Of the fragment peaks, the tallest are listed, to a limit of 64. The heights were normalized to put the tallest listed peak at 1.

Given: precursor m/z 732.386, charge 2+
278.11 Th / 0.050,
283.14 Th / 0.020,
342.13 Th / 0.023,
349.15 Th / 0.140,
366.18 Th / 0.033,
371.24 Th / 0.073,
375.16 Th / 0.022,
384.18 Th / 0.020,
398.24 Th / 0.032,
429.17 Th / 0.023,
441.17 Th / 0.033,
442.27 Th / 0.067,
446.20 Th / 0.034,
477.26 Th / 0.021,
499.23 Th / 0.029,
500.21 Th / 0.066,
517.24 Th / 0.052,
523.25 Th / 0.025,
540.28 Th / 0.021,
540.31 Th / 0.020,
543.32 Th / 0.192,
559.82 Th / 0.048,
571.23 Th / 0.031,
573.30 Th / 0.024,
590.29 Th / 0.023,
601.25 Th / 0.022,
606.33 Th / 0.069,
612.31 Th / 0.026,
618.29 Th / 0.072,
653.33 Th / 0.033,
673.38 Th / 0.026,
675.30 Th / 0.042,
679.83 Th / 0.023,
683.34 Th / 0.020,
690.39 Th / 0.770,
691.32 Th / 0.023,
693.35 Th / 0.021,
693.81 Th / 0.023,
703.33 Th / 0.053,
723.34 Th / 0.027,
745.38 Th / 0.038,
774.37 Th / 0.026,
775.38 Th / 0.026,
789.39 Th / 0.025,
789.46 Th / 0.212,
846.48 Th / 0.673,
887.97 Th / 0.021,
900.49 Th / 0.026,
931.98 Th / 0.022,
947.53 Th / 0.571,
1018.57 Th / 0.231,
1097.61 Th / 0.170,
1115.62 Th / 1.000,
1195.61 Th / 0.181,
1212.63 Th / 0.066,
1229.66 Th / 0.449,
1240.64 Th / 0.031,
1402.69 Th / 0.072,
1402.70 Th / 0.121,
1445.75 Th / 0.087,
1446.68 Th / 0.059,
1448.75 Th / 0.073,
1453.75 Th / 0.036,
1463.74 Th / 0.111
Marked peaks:
- y(3) +PVR, 371.24
- y(4) +A, 442.27
- y(5) +T, 543.32
- y(6) +F, 690.39
- y(7) +V, 789.46
- y(8) +G, 846.48
- y(9) +T, 947.53
- y(10) +A, 1018.57
- y(11) +P, 1115.62
- y(12) +N, 1229.66
- b(3) +AYN, 349.15
- b(4) +P, 446.20
- b(5) +A, 517.24
- b(6) +T, 618.29
- b(7) +G, 675.30
- b(8) +V, 774.37
- y(11)-H2O, 1097.61
- y(12)-NH3, 1212.63
- y(12)-H2O++, 606.33
- b(4)-NH3, 429.17
- b(5)-H2O, 499.23
- b(5)-NH3, 500.21
- a(6), 590.29
- internal YN, 278.11
Interpretation: AYNPATGVFTAPVR, 99%
Modifications: none | Elemental formula: C67H102N18O19 | Monoisotopic mass: 1462.7569 Da | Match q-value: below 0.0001 | Residues the ladder does not order: A1-Y2, P12-R14

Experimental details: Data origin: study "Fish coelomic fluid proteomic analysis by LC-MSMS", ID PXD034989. The proteins had been digested by trypsin. Instrument: timsTOF Pro.